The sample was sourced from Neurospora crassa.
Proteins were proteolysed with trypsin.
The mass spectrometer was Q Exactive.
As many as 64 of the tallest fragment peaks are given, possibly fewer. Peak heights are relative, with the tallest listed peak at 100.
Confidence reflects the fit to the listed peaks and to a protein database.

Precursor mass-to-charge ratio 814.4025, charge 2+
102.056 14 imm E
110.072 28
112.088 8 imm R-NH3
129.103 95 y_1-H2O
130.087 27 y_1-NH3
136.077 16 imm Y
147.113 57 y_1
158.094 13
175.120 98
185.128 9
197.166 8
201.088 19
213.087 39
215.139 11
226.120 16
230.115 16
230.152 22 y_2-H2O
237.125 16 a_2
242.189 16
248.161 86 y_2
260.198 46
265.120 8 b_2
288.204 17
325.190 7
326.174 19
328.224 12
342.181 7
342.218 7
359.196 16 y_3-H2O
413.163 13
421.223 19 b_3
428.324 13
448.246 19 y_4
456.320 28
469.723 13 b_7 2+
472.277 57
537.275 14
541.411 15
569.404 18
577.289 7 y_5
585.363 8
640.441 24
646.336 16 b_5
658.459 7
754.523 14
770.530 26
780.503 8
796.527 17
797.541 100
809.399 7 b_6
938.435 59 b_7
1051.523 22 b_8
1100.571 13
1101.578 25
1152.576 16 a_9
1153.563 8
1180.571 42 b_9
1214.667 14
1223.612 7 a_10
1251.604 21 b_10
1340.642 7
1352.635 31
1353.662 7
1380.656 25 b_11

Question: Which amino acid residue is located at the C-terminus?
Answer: Residue: lysine (K).

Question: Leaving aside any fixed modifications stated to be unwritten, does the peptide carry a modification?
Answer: The answer is no.

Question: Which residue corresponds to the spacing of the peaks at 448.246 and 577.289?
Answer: A difference of 129.043 is observed; it matches glutamate (E), residue mass 129.043.

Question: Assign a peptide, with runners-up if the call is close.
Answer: TYRPQYEIEAETK
Confidence: 99%

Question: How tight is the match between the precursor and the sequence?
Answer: Taking 814.4018 as the calculated m/z, the error equals +0.9 ppm.

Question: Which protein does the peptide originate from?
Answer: Autophagy protein (NCU03211, Q7SGV8), residues 113 to 125.

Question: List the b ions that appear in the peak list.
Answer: b2, b3, b5, b6, b7, b8, b9, b10 and b11.